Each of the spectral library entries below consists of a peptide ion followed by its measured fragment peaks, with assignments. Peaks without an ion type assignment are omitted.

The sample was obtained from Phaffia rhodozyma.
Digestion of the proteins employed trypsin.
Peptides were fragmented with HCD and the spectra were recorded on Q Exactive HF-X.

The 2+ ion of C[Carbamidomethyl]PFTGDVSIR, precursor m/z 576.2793
(120.081, 3403) "imm(F)"
(133.043, 1987) "a1"
(175.119, 1886) "y1"
(201.123, 10000) "internal SI"
(217.133, 1439) "internal PF-CO"
(221.128, 745) "internal FT-CO"
(230.096, 1367) "a2"
(240.080, 914) "b2-H2O"
(245.128, 1011) "internal PF"
(249.123, 441) "internal FT"
(258.090, 1192) "b2"
(375.234, 917) "y3"
(405.158, 3254) "b3"
(438.732, 448) "y8-H2O 2+"
(474.303, 3611) "y4"
(487.258, 1110) "y9-H2O 2+"
(496.263, 1731) "y9 2+"
(506.205, 489) "b4"
(567.273, 2822) "parent-H2O 2+"
(589.330, 729) "y5"
(646.351, 5791) "y6"
(747.399, 7129) "y7"
(876.455, 562) "y8-H2O"
(894.467, 5850) "y8"
(991.518, 1378) "y9"
Match probability: 99%

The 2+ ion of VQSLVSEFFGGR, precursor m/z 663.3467
(158.092, 125) "y1-NH3"
(173.128, 253) "internal SL-CO"
(175.119, 339) "y1"
(183.113, 113) "internal SL-H2O"
(198.087, 268) "internal QS-H2O"
(200.139, 423) "a2"
(201.123, 556) "internal SL"
(211.108, 2318) "b2-NH3"
(216.098, 460) "internal QS"
(228.134, 4839) "b2"
(232.140, 187) "y2"
(272.135, 113) "y3-NH3"
(282.181, 230) "internal SLV-H2O"
(289.162, 667) "y3"
(297.155, 1897) "b3-H2O"
(298.140, 351) "b3-NH3"
(300.191, 483) "internal SLV"
(311.171, 320) "internal QSL-H2O"
(315.166, 2014) "b3"
(329.181, 420) "internal QSL"
(364.150, 156) "internal SEF"
(400.255, 297) "a4"
(410.239, 1090) "b4-H2O"
(411.220, 305) "b4-NH3"
(419.204, 189) "y4-NH3"
(428.250, 603) "b4"
(436.230, 702) "y4"
(499.323, 102) "a5"
(509.307, 121) "b5-H2O"
(527.319, 121) "b5"
(566.271, 160) "y5-NH3"
(583.298, 1638) "y5"
(604.806, 757) "y11-H2O 2+"
(694.328, 114) "y6-H2O"
(712.341, 1005) "y6"
(781.361, 139) "y7-H2O"
(782.347, 139) "y7-NH3"
(799.373, 6685) "y7"
(880.432, 138) "y8-H2O"
(898.441, 4644) "y8"
(1011.525, 1913) "y9"
(1080.548, 430) "y10-H2O"
(1098.557, 10000) "y10"
(1209.589, 509) "y11-NH3"
(1226.618, 103) "y11"
Match probability: 99%

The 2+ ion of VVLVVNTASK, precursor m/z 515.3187
(129.102, 5290) "y1-H2O"
(130.086, 835) "y1-NH3"
(147.113, 1345) "y1"
(171.149, 10000) "a2"
(199.144, 6431) "b2"
(312.227, 1732) "b3"
(315.166, 844) "internal VNT"
(406.229, 882) "y4"
(520.272, 1473) "y5"
(601.329, 1232) "y6-H2O"
(619.342, 4223) "y6"
(718.409, 2119) "y7"
(831.493, 5172) "y8"
Match probability: 99%

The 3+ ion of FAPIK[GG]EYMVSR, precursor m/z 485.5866
(120.081, 10000) "imm(F)"
(136.076, 2307) "imm(Y)"
(141.102, 469) "internal AP-CO"
(158.092, 589) "y1-NH3"
(169.097, 518) "internal AP"
(175.119, 1925) "y1"
(183.149, 3926) "internal PI-CO"
(191.118, 6094) "a2"
(211.144, 1443) "internal PI"
(219.113, 2837) "b2"
(262.151, 2102) "y2"
(361.219, 4204) "y3"
(372.186, 474) "internal K[GG]E"
(400.721, 926) "b6 2+"
(453.281, 649) "internal PIK[GG]"
(492.260, 3811) "y4"
(570.295, 586) "y8 2+"
(582.324, 872) "internal PIK[GG]E"
(618.824, 3127) "y9 2+"
(655.323, 2474) "y5"
(745.384, 481) "internal PIK[GG]EY"
(784.364, 2195) "y6"
(1026.501, 2477) "y7"
(1139.583, 773) "y8"
Match probability: 99%

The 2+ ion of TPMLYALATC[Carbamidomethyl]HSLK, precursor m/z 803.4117
(110.071, 1891) "imm(H)"
(129.102, 10000) "y1-H2O"
(136.076, 2411) "imm(Y)"
(147.113, 1196) "y1"
(171.113, 1674) "a2"
(199.108, 2629) "b2"
(312.138, 1165) "b3-H2O"
(330.148, 3909) "b3"
(342.184, 1694) "internal PML"
(347.229, 1141) "y3"
(415.237, 1636) "a4"
(443.232, 3164) "b4"
(484.287, 1070) "y4"
(644.315, 1125) "y5"
(745.365, 2642) "y6"
(816.403, 3701) "y7"
(912.468, 1320) "y8-NH3"
(929.488, 2869) "y8"
(1000.525, 4438) "y9"
(1163.588, 5684) "y10"
(1276.671, 1753) "y11"
Match probability: 99%